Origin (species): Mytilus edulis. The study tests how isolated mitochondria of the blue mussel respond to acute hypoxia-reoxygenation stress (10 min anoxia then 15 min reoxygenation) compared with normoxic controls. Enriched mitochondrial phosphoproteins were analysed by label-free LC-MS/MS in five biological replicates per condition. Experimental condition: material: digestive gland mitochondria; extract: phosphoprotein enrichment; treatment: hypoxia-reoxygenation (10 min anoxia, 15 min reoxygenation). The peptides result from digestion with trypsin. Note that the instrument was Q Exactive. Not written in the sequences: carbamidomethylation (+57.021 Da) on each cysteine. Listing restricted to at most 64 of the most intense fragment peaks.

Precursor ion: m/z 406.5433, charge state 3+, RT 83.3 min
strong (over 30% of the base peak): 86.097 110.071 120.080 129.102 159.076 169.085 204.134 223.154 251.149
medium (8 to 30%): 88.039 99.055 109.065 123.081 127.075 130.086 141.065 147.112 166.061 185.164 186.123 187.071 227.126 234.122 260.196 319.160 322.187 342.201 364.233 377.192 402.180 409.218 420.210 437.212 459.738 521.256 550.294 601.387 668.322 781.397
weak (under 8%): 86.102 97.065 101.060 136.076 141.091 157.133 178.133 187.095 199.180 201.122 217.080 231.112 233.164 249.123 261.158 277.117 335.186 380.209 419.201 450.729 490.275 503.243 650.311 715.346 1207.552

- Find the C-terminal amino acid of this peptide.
  K = lysine.

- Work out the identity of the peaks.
  - y1, 147.112
- y2, 204.134
- y3, 319.160
- y4, 420.210
- y5, 521.256
- y6, 668.322
- y8²⁺, 459.738
- b2, 187.071
- b4, 437.212
- b5, 550.294
- y1-H2O, 129.102
- y1-NH3, 130.086
- y2-H2O, 186.123
- y5-H2O, 503.243
- y6-H2O, 650.311
- y8-H2O²⁺, 450.729
- b4-H2O, 419.201
- a1, 88.039
- a2, 159.076
- a4, 409.218
- TD internal, 217.080
- LH-CO internal, 223.154
- FT-H2O internal, 231.112
- IF-CO internal, 233.164
- FT internal, 249.123
- LH internal, 251.149
- IF internal, 261.158
- ALH internal, 322.187
- LHI internal, 364.233
- imm(L/I), 86.097
- imm(H), 110.071
- imm(F), 120.080

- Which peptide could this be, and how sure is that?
  DALHIFTTDGK
How sure: 0.99

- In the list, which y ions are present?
  y1, y2, y3, y4, y5, y6 and y8.

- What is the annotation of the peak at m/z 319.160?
  mz=319.160; ion=y3; description=the last 3 residues (DGK), charge 1+

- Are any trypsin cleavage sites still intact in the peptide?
  No.

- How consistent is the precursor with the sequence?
  Using the theoretical m/z of 406.5435, one obtains an error of -0.6 ppm.